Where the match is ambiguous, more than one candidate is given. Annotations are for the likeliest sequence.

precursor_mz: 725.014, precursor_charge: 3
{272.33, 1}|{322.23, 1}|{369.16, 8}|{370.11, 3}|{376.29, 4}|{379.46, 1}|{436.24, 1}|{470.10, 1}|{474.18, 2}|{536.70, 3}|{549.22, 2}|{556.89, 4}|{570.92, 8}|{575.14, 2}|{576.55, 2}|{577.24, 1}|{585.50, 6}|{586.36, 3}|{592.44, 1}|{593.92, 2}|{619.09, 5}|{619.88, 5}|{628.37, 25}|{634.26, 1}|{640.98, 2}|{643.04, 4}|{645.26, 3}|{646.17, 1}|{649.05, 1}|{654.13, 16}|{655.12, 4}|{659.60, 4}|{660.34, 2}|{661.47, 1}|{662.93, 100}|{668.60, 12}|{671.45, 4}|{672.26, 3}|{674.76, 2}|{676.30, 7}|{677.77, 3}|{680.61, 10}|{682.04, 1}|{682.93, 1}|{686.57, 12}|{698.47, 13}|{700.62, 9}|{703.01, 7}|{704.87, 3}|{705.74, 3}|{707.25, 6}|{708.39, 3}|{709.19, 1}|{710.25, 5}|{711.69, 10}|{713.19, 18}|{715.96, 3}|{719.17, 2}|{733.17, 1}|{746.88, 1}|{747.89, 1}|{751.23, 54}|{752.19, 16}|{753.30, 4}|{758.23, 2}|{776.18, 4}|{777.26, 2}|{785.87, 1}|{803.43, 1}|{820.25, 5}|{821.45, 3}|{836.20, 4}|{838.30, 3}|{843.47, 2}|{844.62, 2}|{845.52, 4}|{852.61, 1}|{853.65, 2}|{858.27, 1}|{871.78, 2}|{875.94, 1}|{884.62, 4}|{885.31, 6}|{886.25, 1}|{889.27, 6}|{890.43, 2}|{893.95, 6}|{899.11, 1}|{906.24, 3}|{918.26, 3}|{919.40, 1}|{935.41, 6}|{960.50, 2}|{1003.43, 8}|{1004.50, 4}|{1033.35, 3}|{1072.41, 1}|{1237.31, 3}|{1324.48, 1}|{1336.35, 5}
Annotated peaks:
369.16	y3
654.13	y6
751.23	y7
918.26	y8
1033.35	y9
474.18	b2
575.14	b3
776.18	b5
889.27	b6
1003.43	b7
570.92	b8^2+
628.37	b9^2+
820.25	y8-H3PO4
935.41	y9-H3PO4
536.70	y10-H3PO4^2+
1324.48	b10-H3PO4
662.93	b10-H3PO4^2+
853.65	b14-H3PO4^2+
711.69	b10^2+ or b11-H3PO4^2+
370.11	y3 isotope
655.12	y6 isotope
752.19	y7 isotope
777.26	b5 isotope
821.45	y8-H3PO4 isotope
890.43	b6 isotope
919.40	y8 isotope
1004.50	b7 isotope
Rank 1: [TMT6plex]-MITNSLNHDS[Phospho]PPSTPPR, very strong, 99%
Theoretical neutral mass: 2172.0238 Da | Matched intensity: 54% | Cleavages seen: 10 of 16 | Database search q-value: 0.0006 | Order taken from the database: M1-I2, N4-S5, P12-T14, P15-R17

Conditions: organism=Homo sapiens. Sample details: strain: HEK293T; material: cells; extract: phosphopeptide enrichment (Fe-NTA); fraction: 1. The proteins had been digested by trypsin. Instrument: Orbitrap Fusion Lumos; fragmentation: CID. Fragment masses are of low resolution, good to about 0.5 m/z.